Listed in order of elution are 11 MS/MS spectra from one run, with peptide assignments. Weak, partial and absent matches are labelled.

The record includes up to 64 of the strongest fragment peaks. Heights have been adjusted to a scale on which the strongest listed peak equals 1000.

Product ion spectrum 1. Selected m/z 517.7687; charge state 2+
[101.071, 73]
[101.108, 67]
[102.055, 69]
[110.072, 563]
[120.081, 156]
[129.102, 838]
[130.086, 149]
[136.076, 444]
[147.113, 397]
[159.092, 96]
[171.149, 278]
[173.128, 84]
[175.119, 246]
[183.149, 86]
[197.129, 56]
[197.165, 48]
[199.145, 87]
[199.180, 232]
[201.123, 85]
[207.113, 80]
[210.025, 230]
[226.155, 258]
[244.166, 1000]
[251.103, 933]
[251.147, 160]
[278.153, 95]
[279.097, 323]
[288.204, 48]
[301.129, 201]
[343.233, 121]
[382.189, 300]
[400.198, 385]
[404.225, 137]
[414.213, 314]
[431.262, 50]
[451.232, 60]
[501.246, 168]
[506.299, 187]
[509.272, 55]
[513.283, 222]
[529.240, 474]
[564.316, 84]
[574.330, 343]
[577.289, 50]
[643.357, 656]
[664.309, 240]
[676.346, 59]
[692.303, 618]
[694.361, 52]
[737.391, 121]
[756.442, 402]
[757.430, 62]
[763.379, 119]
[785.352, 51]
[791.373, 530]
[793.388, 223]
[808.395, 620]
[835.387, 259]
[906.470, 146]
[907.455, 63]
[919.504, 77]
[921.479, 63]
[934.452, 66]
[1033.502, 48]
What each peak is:
m/z 147.113: y1
m/z 244.166: y2
m/z 343.233: y3
m/z 506.299: y4
m/z 643.357: y5
m/z 756.442: y6
m/z 919.504: y7
m/z 279.097: b2
m/z 529.240: b4
m/z 692.303: b5
m/z 791.373: b6
m/z 129.102: y1-H2O
m/z 130.086: y1-NH3
m/z 226.155: y2-H2O
m/z 251.103: a2
m/z 501.246: a4
m/z 664.309: a5
m/z 763.379: a6
m/z 197.129: VP internal
m/z 301.129: HY internal
m/z 400.198: HYV internal
m/z 414.213: YLH internal
m/z 513.283: LHYV internal
m/z 101.108: K immonium
m/z 110.072: H immonium
m/z 136.076: Y immonium
Interpretation: DYLHYVPK 99%
Mods: none
Calculated mass: 1033.5233 Da
Protein match: Ribosomal protein S17, putative (ACA1_292890, L8HL46)
Position in protein: 91-98

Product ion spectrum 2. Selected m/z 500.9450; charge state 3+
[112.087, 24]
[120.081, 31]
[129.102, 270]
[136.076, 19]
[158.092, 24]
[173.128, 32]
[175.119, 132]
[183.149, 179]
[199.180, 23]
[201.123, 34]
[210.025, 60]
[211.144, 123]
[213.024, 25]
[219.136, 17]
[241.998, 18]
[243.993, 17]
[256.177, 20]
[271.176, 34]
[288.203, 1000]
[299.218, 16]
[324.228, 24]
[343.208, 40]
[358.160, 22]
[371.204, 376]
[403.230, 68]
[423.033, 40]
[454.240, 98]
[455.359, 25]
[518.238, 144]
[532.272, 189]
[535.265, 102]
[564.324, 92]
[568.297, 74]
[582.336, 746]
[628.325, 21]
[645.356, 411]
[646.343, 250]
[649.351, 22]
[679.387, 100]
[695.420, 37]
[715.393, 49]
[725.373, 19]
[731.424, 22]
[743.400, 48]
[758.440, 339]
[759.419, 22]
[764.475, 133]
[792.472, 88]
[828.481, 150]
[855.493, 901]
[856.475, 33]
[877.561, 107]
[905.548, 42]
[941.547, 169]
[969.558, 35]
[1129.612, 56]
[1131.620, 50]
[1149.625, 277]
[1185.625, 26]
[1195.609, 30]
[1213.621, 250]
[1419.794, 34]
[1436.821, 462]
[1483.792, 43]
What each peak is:
m/z 175.119: y1
m/z 288.203: y2
m/z 403.230: y3
m/z 532.272: y4
m/z 645.356: y5
m/z 758.440: y6
m/z 855.493: y7
m/z 256.177: b2
m/z 371.204: b3
m/z 518.238: b4
m/z 856.475: b7
m/z 969.558: b8
m/z 1213.621: b10
m/z 158.092: y1-NH3
m/z 271.176: y2-NH3
m/z 120.081: b2-NH3^2
m/z 454.240: b4-CH4SO
m/z 582.336: b5-CH4SO
m/z 628.325: b5-H2O
m/z 679.387: b6-CH4SO
m/z 725.373: b6-H2O
m/z 792.472: b7-CH4SO
m/z 1149.625: b10-CH4SO
m/z 1195.609: b10-H2O
m/z 343.208: a3
m/z 828.481: a7
m/z 1185.625: a10
m/z 183.149: PL-CO internal
m/z 211.144: PL internal
m/z 324.228: PLL internal
m/z 358.160: LED internal
m/z 568.297: PLLED internal
m/z 112.087: R-NH3 immonium
Interpretation: RVDM[Oxidation]KPLLEDIR 99%
Mods: oxidation on M4
Calculated mass: 1499.8130 Da
Protein match: WH2 motif domain containing protein (ACA1_127630, L8GE17)
Position in protein: 147-158

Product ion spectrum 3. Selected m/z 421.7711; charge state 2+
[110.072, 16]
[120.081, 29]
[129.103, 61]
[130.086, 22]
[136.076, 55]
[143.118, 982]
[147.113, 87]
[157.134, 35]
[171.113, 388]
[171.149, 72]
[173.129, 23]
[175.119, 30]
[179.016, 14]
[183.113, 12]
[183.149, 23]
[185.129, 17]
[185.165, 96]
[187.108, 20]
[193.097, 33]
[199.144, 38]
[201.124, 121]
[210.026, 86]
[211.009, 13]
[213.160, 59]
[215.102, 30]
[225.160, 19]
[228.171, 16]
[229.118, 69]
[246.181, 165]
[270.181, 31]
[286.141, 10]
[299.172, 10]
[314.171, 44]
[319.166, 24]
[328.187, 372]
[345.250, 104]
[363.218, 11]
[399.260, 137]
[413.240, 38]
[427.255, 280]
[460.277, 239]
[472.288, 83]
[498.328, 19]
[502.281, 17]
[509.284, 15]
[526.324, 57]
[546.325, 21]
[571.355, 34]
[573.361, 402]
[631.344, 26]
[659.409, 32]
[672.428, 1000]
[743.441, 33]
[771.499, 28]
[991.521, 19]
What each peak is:
m/z 147.113: y1
m/z 246.181: y2
m/z 345.250: y3
m/z 460.277: y4
m/z 573.361: y5
m/z 672.428: y6
m/z 771.499: y7
m/z 171.113: b2
m/z 270.181: b3
m/z 129.103: y1-H2O
m/z 130.086: y1-NH3
m/z 228.171: y2-H2O
m/z 143.118: a2
m/z 171.149: VV-CO internal
m/z 185.165: VI-CO internal
m/z 187.108: DV-CO internal
m/z 199.144: VV internal
m/z 201.124: ID-CO internal
m/z 213.160: VI internal
m/z 215.102: DV internal
m/z 229.118: ID internal
m/z 314.171: DVV internal
m/z 328.187: VID internal
m/z 427.255: VVID internal
Interpretation: AVVIDVVK 99%
Mods: none
Calculated mass: 841.5273 Da
Protein match: 60S ribosomal protein L27a, putative (ACA1_376690, L8HGC7)
Position in protein: 130-137

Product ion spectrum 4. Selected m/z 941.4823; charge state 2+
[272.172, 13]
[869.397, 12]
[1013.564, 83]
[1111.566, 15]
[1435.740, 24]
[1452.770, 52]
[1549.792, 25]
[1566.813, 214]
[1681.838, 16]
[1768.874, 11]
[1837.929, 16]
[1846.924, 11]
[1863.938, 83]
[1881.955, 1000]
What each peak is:
m/z 272.172: y2
m/z 1013.564: y8
m/z 1452.770: y12
m/z 1566.813: y13
m/z 1681.838: y14
m/z 1768.874: y15
m/z 869.397: b8
m/z 1111.566: y9-NH3
m/z 1435.740: y12-NH3
m/z 1549.792: y13-NH3
m/z 1881.955: precursor
Interpretation: ISDNPNIDNATLWRPR 90%
Mods: none
Calculated mass: 1880.9493 Da
Protein match: Hsp20/alpha crystallin superfamily protein (ACA1_209250, L8GZP5)
Position in protein: 257-272

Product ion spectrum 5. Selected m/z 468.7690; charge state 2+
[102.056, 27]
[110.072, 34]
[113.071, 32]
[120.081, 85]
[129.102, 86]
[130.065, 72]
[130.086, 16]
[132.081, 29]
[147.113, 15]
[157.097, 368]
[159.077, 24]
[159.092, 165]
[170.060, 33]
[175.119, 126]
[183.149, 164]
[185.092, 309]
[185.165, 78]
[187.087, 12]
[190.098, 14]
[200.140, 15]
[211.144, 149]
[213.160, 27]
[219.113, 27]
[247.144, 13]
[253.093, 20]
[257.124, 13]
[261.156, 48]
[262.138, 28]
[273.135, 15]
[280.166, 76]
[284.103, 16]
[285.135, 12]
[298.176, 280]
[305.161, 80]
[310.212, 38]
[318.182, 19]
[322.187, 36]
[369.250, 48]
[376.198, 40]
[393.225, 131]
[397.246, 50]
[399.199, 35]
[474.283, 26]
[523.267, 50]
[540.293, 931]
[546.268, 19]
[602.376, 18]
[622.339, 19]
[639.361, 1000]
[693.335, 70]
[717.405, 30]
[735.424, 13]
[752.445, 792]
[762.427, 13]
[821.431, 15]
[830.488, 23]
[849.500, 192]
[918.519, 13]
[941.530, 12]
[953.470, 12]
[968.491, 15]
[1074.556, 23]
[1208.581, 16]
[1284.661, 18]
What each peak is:
m/z 175.119: y1
m/z 322.187: y2
m/z 393.225: y3
m/z 540.293: y4
m/z 639.361: y5
m/z 752.445: y6
m/z 849.500: y7
m/z 185.092: b2
m/z 298.176: b3
m/z 397.246: b4
m/z 305.161: y2-NH3
m/z 376.198: y3-NH3
m/z 523.267: y4-NH3
m/z 262.138: y4-NH3^2
m/z 622.339: y5-NH3
m/z 735.424: y6-NH3
m/z 280.166: b3-H2O
m/z 157.097: a2
m/z 369.250: a4
m/z 183.149: PL-CO internal
m/z 185.165: LV-CO internal
m/z 211.144: PL internal
m/z 213.160: LV internal
m/z 219.113: FA internal
m/z 247.144: VF internal
m/z 310.212: PLV internal
m/z 318.182: VFA internal
m/z 120.081: F immonium
Interpretation: SPLVFAFR 99%
Mods: none
Calculated mass: 935.5229 Da
Protein match: Ribosomal protein L4/L1 family (ACA1_288360, L8HIT8)
Position in protein: 200-207

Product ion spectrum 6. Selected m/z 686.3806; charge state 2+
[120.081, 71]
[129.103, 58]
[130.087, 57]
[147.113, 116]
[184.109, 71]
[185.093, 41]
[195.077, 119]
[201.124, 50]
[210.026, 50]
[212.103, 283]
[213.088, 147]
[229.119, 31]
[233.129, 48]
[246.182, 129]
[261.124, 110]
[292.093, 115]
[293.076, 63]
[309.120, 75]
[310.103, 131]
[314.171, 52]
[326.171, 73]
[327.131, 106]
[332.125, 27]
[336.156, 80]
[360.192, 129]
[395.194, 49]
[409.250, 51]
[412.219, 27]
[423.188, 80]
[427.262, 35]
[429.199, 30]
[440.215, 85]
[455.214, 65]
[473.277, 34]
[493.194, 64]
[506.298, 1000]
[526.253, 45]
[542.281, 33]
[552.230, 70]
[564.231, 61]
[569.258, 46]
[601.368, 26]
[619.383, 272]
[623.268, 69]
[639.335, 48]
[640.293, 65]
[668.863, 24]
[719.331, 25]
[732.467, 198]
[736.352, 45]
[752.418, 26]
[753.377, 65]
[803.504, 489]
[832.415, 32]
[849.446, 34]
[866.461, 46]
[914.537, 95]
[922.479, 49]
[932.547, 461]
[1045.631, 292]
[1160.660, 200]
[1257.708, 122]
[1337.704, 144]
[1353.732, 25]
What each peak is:
m/z 147.113: y1
m/z 246.182: y2
m/z 409.250: y3
m/z 506.298: y4
m/z 619.383: y5
m/z 732.467: y6
m/z 803.504: y7
m/z 932.547: y8
m/z 1045.631: y9
m/z 1160.660: y10
m/z 1257.708: y11
m/z 212.103: b2
m/z 327.131: b3
m/z 440.215: b4
m/z 569.258: b5
m/z 640.293: b6
m/z 753.377: b7
m/z 866.461: b8
m/z 129.103: y1-H2O
m/z 130.087: y1-NH3
m/z 914.537: y8-H2O
m/z 195.077: b2-NH3
m/z 309.120: b3-H2O
m/z 310.103: b3-NH3
m/z 423.188: b4-NH3
m/z 552.230: b5-NH3
m/z 623.268: b6-NH3
m/z 736.352: b7-NH3
m/z 184.109: a2
m/z 412.219: a4
m/z 185.093: PD-CO internal
m/z 201.124: DL-CO internal
m/z 213.088: PD internal
m/z 229.119: DL internal
m/z 233.129: PY-CO internal
m/z 261.124: PY internal
m/z 314.171: LEA internal
m/z 326.171: PDL internal
m/z 360.192: PYV internal
m/z 429.199: DLEA internal
m/z 455.214: PDLE internal
m/z 473.277: LPYV internal
m/z 526.253: PDLEA internal
m/z 639.335: PDLEAL internal
Interpretation: NPDLEALLPYVK 99%
Mods: none
Calculated mass: 1370.7446 Da
Protein match: Ribosomal protein L10, putative (ACA1_271380, L8GPQ3)
Position in protein: 73-84

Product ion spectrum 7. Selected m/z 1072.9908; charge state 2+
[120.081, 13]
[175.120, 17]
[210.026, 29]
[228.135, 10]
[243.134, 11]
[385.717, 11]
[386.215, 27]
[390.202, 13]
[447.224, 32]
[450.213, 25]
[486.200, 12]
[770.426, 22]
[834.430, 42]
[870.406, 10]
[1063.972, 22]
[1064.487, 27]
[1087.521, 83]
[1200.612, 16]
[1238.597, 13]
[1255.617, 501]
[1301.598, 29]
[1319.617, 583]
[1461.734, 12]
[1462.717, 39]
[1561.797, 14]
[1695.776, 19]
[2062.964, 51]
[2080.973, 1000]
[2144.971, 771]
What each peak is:
m/z 175.120: y1
m/z 450.213: y3
m/z 834.430: y6
m/z 1319.617: y10
m/z 243.134: b2
m/z 390.202: b3
m/z 447.224: b4
m/z 1695.776: b14
m/z 386.215: y3-CH4SO
m/z 770.426: y6-CH4SO
m/z 1255.617: y10-CH4SO
m/z 1301.598: y10-H2O
m/z 2144.971: precursor
m/z 486.200: DPWS internal
m/z 120.081: F immonium
Interpretation: [Acetyl]-SLFGYTDPWSDLRDM[Oxidation]QR 90%
Mods: acetylation on the N-terminus and oxidation on M15
Calculated mass: 2143.9633 Da
Protein match: Hsp20/alpha crystallin superfamily protein (ACA1_390590, L8GQ10)
Position in protein: 2-18

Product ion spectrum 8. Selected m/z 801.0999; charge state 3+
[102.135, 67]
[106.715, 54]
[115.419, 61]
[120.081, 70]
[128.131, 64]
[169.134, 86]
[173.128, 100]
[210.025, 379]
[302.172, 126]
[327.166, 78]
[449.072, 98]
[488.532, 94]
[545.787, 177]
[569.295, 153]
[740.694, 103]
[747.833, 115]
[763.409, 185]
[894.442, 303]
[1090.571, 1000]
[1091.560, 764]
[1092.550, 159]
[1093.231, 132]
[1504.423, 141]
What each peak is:
m/z 763.409: y6
m/z 894.442: y7
m/z 1090.571: y9
m/z 545.787: y9^2
m/z 302.172: b3
m/z 173.128: a2
m/z 327.166: PTQ internal
m/z 569.295: PTQLE internal
m/z 120.081: F immonium
Interpretation: SLTPTQLESLQLPVMEFLAQR 60% or none of these 40%

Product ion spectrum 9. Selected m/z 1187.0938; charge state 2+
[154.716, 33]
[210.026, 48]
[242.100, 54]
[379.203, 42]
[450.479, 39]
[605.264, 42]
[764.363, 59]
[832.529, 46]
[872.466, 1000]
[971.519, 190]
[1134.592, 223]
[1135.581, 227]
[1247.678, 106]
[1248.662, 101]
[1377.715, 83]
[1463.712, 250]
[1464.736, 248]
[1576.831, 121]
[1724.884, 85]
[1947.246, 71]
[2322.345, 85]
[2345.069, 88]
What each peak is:
m/z 872.466: y7
m/z 971.519: y8
m/z 1134.592: y9
m/z 1247.678: y10
m/z 1576.831: y13
Interpretation: SQETGFFLSELYVPLNMLER 90%
Mods: none
Calculated mass: 2372.1722 Da
Protein match: DJ1/PfpI superfamily protein (ACA1_132860, L8GVK7)
Position in protein: 24-43

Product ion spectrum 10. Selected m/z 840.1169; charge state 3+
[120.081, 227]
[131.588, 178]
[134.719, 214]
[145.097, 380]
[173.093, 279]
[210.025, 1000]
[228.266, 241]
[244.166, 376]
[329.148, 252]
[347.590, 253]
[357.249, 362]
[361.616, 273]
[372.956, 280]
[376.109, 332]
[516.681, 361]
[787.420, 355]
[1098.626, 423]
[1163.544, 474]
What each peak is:
m/z 244.166: y2
m/z 357.249: y3
m/z 1098.626: y10
m/z 173.093: b2
m/z 145.097: a2
m/z 329.148: DAAA internal
Interpretation: TAIDAAASVSSLMTTTEAIVVELPK 60% or none of these 40%

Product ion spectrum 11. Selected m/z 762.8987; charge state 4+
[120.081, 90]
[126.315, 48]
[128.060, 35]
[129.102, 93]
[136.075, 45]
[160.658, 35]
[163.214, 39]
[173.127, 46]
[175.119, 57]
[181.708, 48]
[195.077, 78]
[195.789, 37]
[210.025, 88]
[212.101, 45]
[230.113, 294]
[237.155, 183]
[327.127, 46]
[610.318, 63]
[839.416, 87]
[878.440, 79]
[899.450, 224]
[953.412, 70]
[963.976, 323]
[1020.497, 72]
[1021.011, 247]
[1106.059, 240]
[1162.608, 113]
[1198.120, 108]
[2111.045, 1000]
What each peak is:
m/z 175.119: y1
m/z 899.450: y15^2
m/z 963.976: y16^2
m/z 1020.497: y17^2
m/z 2111.045: y18
m/z 230.113: b2
m/z 839.416: b8
m/z 212.101: b2-H2O
m/z 327.127: b3-NH3
m/z 120.081: F immonium
m/z 136.075: Y immonium
Interpretation: TQNPDVALVAIEGVQQKEDTEFYLGKR 60% or none of these 40%

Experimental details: Sample species: Acanthamoeba castellanii str. Neff. Conditions of this sample: strain: Neff; material: purified mature cyst walls. Proteins were proteolysed with trypsin.